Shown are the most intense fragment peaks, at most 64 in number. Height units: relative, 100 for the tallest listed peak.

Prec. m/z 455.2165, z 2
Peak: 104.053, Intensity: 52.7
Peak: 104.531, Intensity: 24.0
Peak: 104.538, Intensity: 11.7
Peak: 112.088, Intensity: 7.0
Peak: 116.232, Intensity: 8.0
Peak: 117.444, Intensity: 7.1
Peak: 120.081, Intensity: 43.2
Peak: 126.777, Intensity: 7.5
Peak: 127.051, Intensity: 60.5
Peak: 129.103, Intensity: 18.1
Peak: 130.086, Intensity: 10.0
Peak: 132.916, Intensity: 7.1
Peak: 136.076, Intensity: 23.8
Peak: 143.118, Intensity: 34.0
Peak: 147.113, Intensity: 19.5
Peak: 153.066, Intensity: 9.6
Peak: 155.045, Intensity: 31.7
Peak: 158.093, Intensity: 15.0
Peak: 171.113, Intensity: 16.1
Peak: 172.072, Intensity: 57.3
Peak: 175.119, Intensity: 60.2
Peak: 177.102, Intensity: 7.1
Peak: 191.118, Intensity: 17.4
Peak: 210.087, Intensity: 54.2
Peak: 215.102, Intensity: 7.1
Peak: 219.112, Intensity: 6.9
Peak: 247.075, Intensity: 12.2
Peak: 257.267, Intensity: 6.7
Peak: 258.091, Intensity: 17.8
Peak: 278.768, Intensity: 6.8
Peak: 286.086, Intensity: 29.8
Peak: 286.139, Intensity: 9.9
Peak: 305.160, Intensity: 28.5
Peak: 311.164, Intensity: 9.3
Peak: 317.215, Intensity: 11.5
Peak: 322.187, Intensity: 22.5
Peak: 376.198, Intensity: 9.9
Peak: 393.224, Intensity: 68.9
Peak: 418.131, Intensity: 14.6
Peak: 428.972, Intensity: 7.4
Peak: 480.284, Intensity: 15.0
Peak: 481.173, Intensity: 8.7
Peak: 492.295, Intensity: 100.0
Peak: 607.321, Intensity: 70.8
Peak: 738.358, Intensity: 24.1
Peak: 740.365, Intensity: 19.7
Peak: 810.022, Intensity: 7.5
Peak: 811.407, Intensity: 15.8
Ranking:
1) GNMDVAFR 0.99
Monoisotopic mass: 908.4174 Da
Mass error: +1.1 ppm
Share of listed intensity explained: 64%
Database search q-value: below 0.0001
Protein's organism: Bordetella bronchiseptica
Precursor neutral mass: 908.418 Da
Ion assignments:
492.30  y4
607.32  y5
393.22  y3
175.12  y1
172.07  b2
104.05  imm. M
120.08  imm. F
143.12  VA-CO internal
155.05  b2-NH3
286.09  b3-NH3
305.16  y2-NH3
738.36  y6
322.19  y2
191.12  AF-CO internal
171.11  VA internal
158.09  y1-NH3
247.08  MD internal
376.20  y3-NH3
286.14  DVA internal
215.10  DV internal
112.09  imm. R-NH3
219.11  AF internal

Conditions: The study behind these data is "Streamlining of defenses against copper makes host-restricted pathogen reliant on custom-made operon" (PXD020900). Species sampled: Bordetella bronchiseptica. Recorded for this sample: material: cells; medium: Stainer-Scholte medium. Protease for the digest: trypsin. Recorded on Q Exactive.